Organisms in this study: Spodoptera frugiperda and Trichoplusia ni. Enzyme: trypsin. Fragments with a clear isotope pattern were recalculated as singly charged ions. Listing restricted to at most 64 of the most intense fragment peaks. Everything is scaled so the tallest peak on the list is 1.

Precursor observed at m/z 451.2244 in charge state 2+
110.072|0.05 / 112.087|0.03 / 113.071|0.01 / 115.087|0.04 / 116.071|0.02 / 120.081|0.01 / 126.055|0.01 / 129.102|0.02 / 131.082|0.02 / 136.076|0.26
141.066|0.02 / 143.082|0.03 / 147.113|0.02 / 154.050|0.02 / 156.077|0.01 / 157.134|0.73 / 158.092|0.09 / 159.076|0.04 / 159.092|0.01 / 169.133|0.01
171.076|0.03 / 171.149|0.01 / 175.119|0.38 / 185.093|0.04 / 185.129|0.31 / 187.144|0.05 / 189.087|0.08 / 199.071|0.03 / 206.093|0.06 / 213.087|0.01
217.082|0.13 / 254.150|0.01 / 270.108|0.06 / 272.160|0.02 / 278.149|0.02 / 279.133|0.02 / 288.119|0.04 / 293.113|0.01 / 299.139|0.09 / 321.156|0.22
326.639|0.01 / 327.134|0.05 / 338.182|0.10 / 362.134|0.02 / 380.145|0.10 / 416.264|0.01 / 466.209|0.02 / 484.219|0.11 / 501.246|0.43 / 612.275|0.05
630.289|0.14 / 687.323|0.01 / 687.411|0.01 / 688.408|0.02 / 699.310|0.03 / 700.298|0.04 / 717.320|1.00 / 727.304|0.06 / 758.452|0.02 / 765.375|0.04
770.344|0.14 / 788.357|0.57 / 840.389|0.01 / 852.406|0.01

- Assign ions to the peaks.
  y1 +R at 175.119, y2 +Y at 338.182, y3 +Y at 501.246, y4 +E at 630.289, y5 +S at 717.320, y6 +A at 788.357, b2 +LA at 185.129, b3 +S at 272.160, y1-NH3 at 158.092, y2-NH3 at 321.156, y3-NH3 at 484.219, y4-H2O at 612.275, y5-H2O at 699.310, y5-NH3 at 700.298, y6-H2O at 770.344, b3-H2O at 254.150, a2 at 157.134, internal AS-CO at 131.082, internal AS-H2O at 141.066, internal AS at 159.076, internal SE-CO at 189.087, internal SE-H2O at 199.071, internal SE at 217.082, internal ASE-H2O at 270.108, internal ASE at 288.119, internal EY at 293.113, internal YY-CO at 299.139, internal YY at 327.134, internal SEY-H2O at 362.134, internal SEY at 380.145, R-NH3 immonium at 112.087, Y immonium at 136.076

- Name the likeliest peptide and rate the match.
  LASEYYR
Chance of being right: 0.99